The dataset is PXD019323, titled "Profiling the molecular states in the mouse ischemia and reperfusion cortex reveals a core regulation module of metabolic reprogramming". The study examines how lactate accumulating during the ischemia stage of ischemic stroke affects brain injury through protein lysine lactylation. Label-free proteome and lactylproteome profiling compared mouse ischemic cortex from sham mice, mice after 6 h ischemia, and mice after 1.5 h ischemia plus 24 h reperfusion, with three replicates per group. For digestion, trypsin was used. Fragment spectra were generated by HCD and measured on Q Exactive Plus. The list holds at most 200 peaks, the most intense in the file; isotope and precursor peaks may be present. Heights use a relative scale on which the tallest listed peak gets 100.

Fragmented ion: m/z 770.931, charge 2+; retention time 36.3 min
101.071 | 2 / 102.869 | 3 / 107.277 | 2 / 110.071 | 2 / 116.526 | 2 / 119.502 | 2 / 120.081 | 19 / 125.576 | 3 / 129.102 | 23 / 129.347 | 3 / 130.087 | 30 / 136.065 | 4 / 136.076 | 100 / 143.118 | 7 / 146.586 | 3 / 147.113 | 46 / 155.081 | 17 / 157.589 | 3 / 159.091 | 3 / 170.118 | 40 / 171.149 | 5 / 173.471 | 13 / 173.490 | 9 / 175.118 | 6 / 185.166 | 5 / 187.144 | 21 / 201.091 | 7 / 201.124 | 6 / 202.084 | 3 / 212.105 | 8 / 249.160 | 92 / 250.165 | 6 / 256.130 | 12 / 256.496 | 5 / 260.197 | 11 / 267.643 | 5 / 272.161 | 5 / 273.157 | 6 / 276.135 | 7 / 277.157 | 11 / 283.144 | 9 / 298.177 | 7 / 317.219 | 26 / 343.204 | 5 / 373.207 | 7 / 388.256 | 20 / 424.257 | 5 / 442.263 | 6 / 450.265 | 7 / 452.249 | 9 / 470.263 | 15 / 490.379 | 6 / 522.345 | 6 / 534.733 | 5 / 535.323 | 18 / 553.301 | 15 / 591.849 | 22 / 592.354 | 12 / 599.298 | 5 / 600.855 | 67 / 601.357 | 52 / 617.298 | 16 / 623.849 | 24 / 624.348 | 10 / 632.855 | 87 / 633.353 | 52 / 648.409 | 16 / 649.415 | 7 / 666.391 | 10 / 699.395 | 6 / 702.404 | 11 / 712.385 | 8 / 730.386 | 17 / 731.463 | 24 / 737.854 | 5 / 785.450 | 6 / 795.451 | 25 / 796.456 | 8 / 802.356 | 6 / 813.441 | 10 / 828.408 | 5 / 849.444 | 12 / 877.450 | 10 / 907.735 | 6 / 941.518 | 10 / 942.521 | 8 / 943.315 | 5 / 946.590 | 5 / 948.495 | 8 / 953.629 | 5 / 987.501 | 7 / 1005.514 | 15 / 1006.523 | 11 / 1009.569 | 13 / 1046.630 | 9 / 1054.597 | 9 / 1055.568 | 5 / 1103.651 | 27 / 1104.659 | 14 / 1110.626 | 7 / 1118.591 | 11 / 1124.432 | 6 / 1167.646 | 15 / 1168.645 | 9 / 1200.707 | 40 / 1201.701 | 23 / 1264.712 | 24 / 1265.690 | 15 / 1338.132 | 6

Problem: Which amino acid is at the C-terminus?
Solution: Lysine, symbol K.

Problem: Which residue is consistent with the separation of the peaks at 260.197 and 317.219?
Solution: The gap comes to 57.022. The residue that fits is glycine (G), residue mass 57.021.

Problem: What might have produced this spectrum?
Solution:
- YIPGTK(hib)M(ox)IFAGIK | 0.90

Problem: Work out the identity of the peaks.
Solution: 120.081 is immonium F | 129.102 is y1-H2O | 130.087 is y1-NH3 | 136.076 is immonium Y | 147.113 is y1 | 155.081 is int PG | 249.160 is a2 | 250.165 is a2 isotope | 256.130 is int PGT | 260.197 is y2 | 276.135 is int FAG | 277.157 is b2 | 317.219 is y3 | 373.207 is int GTK(hib) | 388.256 is y4 | 470.263 is int PGTK(hib) | 535.323 is y5 | 600.855 is y11-CH4SO++ | 601.357 is y11-CH4SO++ isotope | 617.298 is int PGTK(hib)M(ox) | 623.849 is y11-H2O++ | 624.348 is y11-H2O++ isotope | 632.855 is y11++ | 633.353 is y11++ isotope | 648.409 is y6 | 649.415 is y6 isotope | 730.386 is int PGTK(hib)M(ox)I | 795.451 is y7 | 796.456 is y7 isotope | 1009.569 is y8 | 1046.630 is y9-CH4SO | 1103.651 is y10-CH4SO | 1104.659 is y10-CH4SO isotope | 1110.626 is y9 | 1167.646 is y10 | 1168.645 is y10 isotope | 1200.707 is y11-CH4SO | 1201.701 is y11-CH4SO isotope | 1264.712 is y11

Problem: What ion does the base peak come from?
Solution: m/z 136.076 = immonium Y; the immonium ion of tyrosine.

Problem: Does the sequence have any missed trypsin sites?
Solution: Missed sites: 0.

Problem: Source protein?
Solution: Cytochrome c, testis-specific (Cyct, P00015), residues 75 to 87 (shared; other genes: 3).